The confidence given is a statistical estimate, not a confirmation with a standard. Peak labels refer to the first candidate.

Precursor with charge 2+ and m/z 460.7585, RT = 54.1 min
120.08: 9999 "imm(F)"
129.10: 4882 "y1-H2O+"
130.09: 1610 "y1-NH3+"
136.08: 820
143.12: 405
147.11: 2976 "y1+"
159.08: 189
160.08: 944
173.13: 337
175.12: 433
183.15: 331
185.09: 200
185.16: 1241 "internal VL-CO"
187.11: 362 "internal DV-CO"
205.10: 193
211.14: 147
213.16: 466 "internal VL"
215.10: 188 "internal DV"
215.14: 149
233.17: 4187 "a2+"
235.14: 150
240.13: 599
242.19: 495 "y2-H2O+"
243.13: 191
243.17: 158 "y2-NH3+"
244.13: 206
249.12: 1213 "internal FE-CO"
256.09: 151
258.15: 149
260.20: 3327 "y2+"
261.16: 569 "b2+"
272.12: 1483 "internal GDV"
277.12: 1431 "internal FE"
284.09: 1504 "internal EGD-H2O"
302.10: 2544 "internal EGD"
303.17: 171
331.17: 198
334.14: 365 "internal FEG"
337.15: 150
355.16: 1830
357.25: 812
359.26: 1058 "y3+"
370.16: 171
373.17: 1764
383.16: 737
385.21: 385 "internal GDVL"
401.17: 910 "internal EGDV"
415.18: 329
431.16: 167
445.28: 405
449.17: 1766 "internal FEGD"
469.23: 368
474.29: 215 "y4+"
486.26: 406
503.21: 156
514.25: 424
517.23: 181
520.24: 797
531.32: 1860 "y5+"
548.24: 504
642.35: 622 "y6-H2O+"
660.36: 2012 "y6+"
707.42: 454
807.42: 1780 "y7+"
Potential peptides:
* IFEGDVLK	0.99
Formula: C43H69N9O13 | Backbone bonds with an ion: 7 of 7 | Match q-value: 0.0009 | Protein: HTH cro/C1-type domain-containing protein (TDE_2608, Q73JG7) | Location: 160-167 | Protein's organism: Treponema denticola | Neutral mass: 919.502 Da

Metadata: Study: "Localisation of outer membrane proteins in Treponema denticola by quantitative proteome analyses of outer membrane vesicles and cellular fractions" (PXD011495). The sample analysed here came from Treponema denticola ATCC 35405. Recorded for this sample: strain: ATCC 35405. Protease for the digest: trypsin. Spectra were acquired by HCD fragmentation; the instrument was Q Exactive.